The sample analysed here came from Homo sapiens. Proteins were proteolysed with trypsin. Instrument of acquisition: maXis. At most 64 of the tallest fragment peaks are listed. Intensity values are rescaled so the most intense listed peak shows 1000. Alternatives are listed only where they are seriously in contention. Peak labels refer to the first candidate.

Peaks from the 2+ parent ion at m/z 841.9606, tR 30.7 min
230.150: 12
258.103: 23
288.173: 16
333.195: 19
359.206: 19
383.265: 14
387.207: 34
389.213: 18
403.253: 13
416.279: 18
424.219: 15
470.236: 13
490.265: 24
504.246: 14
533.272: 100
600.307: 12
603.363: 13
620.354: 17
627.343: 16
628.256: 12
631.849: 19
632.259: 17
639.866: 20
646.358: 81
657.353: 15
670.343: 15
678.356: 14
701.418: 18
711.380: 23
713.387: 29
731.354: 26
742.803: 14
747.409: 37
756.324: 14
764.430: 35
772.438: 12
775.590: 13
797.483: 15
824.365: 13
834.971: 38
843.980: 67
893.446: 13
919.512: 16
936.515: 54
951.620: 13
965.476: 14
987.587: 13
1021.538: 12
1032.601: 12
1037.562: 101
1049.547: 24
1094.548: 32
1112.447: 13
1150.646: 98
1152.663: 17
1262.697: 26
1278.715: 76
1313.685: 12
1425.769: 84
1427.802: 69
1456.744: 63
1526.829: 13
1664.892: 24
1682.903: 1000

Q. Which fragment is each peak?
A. 936.515 is y7, 1037.562 is y8 +T, 1150.646 is y9 +L, 1278.715 is y10 +Q, 639.866 is y10(2+), 1425.769 is y11 +F, 713.387 is y11(2+), 1526.829 is y12 +T, 533.272 is b4, 646.358 is b5 +L, 747.409 is b6 +T, 387.207 is b3-H2O, 893.446 is b7-NH3, 230.150 is a2, 1682.903 is parent, 490.265 is int. TFQL

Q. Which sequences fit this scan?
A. [Carbamidomethyl]-VTFQLTYEEVLKR (0.85)

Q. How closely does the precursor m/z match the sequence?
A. We calculate m/z 841.9592, so the error is +1.6 ppm.

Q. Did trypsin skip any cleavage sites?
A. missed=1; after K12.

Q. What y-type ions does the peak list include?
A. y7, y8, y9, y10, y11 and y12.